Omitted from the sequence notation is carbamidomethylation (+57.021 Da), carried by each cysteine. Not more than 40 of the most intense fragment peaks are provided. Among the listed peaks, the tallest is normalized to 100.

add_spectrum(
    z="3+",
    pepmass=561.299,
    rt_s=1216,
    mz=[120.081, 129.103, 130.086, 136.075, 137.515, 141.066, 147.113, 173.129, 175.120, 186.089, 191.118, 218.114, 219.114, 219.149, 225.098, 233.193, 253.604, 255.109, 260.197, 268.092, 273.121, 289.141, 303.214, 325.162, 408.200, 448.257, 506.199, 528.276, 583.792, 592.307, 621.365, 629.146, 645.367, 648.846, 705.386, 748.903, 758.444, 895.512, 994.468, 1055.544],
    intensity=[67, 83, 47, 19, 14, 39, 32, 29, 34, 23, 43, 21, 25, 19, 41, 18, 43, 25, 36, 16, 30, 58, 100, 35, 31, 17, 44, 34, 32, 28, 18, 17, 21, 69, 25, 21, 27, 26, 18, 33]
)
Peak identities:
ion	m/z
y1	175.120
b3	186.089
b4-H2O	255.109
b4	273.121
y2	303.214
y7^2	448.257
y8^2	528.276
y9-NH3^2	583.792
y9^2	592.307
y5	645.367
y10^2	648.846
y11^2	705.386
y12^2	748.903
y6	758.444
y7	895.512
y8	1055.544
Candidate: GGASIIQCHILNDKR (0.99)
Modifications: only the fixed ones; Formula: C70H120N24O22S; Calculated monoisotopic mass: 1680.8730 Da; Backbone bonds with an ion: 10 of 14; From protein: WD repeat-containing protein 48 (WDR48, Q8TAF3); Location: 359-373; Taxon: Homo sapiens; Order not fixed by the main ion series: G1-A3, L11-D13

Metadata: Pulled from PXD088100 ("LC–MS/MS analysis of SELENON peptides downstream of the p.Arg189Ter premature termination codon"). The biological material was derived from Homo sapiens. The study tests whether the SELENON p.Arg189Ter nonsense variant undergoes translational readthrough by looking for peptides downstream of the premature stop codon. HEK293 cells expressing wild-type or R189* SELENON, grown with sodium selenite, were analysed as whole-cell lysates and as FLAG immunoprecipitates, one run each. Conditions of this sample: strain: HEK293; material: cultured cells; genotype: expressing wild-type SELENON (FLAG-tagged); treatment: sodium selenite; dose: 1 µM; extract: FLAG immunoprecipitation, gel-separated. Cleavage enzyme: trypsin. The instrument in this experiment was Q Exactive; ions were fragmented by HCD.